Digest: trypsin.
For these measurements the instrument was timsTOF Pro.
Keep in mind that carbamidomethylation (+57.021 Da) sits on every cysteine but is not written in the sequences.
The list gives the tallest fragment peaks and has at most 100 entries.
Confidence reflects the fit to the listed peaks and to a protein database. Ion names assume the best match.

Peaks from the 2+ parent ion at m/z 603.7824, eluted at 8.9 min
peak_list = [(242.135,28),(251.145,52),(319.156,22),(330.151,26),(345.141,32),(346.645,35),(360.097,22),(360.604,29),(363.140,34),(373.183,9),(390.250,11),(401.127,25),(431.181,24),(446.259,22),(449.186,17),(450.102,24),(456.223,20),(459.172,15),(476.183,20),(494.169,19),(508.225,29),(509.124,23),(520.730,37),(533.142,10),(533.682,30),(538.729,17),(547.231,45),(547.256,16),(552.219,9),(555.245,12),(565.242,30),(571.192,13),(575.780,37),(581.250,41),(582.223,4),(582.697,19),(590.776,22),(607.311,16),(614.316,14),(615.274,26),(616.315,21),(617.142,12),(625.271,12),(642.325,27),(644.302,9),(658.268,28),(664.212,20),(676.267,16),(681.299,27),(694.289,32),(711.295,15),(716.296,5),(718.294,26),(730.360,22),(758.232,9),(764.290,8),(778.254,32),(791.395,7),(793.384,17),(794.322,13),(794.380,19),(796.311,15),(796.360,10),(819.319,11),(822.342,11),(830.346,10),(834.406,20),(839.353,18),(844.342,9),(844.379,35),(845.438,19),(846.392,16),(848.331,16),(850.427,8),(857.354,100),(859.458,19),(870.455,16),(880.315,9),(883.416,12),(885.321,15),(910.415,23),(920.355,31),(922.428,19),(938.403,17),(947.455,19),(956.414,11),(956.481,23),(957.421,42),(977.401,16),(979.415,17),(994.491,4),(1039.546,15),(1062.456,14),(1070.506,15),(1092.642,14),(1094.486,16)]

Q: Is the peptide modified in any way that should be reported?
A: No, there is none to report.

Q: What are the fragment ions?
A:
| m/z | ion |
|---|---|
| 857.354 | y_7 |
| 251.145 | b_2 |
| 547.231 | y_5-18 |
| 844.379 | b_7 |
| 694.289 | y_6 |
| 565.242 | y_5 |
| 642.325 | b_5 |
| 839.353 | y_7-18 |
| 938.403 | y_8-18 |
| 676.267 | y_6-18 |
| 956.414 | y_8 |

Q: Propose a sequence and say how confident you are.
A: HLVYESDTDK, probability 99%